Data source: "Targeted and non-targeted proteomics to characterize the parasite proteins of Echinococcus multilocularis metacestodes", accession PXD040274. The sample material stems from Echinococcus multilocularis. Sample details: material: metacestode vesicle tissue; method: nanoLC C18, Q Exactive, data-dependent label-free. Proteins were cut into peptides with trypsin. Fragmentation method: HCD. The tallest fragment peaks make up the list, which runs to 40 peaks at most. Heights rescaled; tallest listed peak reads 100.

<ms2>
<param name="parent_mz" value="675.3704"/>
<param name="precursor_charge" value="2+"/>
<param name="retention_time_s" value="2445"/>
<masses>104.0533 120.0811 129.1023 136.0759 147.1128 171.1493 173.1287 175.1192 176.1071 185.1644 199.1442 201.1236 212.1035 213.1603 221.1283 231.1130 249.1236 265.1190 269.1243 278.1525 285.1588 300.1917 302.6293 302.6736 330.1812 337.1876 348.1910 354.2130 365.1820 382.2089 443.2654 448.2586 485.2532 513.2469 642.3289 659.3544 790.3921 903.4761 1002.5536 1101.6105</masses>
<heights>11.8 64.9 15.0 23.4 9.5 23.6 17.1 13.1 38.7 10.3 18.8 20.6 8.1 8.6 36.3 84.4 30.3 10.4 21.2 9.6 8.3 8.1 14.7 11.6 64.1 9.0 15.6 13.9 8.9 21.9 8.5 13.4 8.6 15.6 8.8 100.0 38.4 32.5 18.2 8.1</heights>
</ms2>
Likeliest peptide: FTVVLMPNGLMK
Probability correct: 99%
Theoretical neutral mass: 1348.7247 Da; Precursor error: +1.1 ppm; Backbone bonds with an ion: 8 of 11; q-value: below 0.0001; Order not fixed by the main ion series: F1-T2, P7-N8, G9-L10
Assigned peaks: y1 (147.1128), y2 (278.1525), y4 (448.2586), y6 (659.3544), y6 2+ (330.1812), y7 (790.3921), y8 (903.4761), y9 (1002.5536), y10 (1101.6105), b2 (249.1236), b3 (348.1910), y1-H2O (129.1023), y6-NH3 (642.3289), b2-H2O (231.1130), a2 (221.1283), int(VV-CO) (171.1493), int(TV-CO) (173.1287), int(VL-CO) (185.1644), int(VV) (199.1442), int(TV) (201.1236), int(PN) (212.1035), int(VL) (213.1603), int(PNG) (269.1243), int(TVV) (300.1917), int(PNGL) (382.2089), int(VVLM) (443.2654), int(PNGLM) (513.2469), M immonium (104.0533), F immonium (120.0811)